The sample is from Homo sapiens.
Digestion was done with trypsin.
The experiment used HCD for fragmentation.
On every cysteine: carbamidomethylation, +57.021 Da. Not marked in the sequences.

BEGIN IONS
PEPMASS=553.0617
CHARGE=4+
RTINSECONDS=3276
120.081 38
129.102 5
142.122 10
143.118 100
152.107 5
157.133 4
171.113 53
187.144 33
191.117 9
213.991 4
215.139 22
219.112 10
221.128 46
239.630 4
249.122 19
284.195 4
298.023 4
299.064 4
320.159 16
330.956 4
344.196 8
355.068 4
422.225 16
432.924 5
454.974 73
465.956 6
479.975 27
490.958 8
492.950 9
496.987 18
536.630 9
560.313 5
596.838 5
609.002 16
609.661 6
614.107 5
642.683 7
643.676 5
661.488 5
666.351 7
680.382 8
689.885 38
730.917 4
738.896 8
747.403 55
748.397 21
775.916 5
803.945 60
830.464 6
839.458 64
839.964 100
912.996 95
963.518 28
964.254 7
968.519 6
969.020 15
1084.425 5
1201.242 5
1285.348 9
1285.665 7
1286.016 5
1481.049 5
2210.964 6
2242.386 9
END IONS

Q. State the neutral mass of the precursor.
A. It is 2208.218 Da, since (m/z − 1.00728) × 4 gives that value.

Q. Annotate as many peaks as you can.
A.
y4 422.23
y6 666.35
y10^2 596.84
y12^2 689.89
y13^2 747.40
y14^2 803.95
y15^2 839.46
y16^2 913.00
y16^3 609.00
y17^2 963.52
y17^3 642.68
y18^3 680.38
b2 171.11
b3 284.20
y1-H2O 129.10
y13-NH3^2 738.90
y15-H2O^2 830.46
b12-NH3 1285.67
a2 143.12
internal-LT-CO 187.14
internal-FA-CO 191.12
internal-LT 215.14
internal-FA 219.11
internal-TF-CO 221.13
internal-TF 249.12
internal-TFA 320.16
imm F 120.08
y15^2 iso1 839.96

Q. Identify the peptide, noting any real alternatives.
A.
1. AVLTFALDSVERKLLMSSTK (almost certain)